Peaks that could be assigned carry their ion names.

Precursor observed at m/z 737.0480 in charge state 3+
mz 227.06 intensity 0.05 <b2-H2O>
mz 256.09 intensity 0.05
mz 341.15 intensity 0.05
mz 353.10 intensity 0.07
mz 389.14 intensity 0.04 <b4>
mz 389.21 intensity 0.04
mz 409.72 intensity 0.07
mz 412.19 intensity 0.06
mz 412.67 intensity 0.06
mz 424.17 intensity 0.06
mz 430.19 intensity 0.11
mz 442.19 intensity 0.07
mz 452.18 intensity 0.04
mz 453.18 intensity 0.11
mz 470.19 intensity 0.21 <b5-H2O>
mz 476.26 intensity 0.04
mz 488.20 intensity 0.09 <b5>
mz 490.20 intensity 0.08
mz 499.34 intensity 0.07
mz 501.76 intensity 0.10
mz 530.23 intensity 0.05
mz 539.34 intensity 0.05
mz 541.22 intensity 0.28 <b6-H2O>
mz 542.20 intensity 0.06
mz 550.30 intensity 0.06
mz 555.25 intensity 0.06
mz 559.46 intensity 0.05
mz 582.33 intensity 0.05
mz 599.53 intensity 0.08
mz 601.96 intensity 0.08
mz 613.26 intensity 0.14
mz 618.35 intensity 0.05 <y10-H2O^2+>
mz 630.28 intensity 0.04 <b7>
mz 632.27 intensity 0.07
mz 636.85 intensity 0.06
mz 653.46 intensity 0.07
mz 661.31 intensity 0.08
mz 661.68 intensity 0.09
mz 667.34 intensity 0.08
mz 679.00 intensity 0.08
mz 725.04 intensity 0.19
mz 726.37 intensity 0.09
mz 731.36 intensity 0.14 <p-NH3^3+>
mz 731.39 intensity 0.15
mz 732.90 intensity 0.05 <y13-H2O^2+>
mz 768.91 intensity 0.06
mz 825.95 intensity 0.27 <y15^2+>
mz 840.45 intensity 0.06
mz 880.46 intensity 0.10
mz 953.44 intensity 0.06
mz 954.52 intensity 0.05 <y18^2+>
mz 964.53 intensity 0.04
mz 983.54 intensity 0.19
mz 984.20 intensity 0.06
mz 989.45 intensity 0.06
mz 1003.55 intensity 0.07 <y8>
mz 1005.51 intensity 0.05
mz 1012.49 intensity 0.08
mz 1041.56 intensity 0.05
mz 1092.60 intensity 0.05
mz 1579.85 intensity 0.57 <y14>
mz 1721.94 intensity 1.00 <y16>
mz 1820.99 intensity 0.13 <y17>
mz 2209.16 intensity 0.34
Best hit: EDGSVAAPTAGLHFTPQLLER
Est. probability: 90%
Competing matches: none
Modifications: none
Molecular formula: C97H153N27O32
Monoisotopic mass: 2208.1175 Da
Intensity explained: 44%
Cleavages seen: 6 of 20
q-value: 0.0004
Species: Caulobacter vibrioides
Observed mass: 2208.122 Da

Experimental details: The sample was taken from Caulobacter vibrioides NA1000. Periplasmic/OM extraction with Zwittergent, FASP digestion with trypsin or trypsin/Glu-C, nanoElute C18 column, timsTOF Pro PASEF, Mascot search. The sample: strain: NA1000; medium: PYE. Peptides were generated by digestion with trypsin. Analysis was carried out on timsTOF Pro.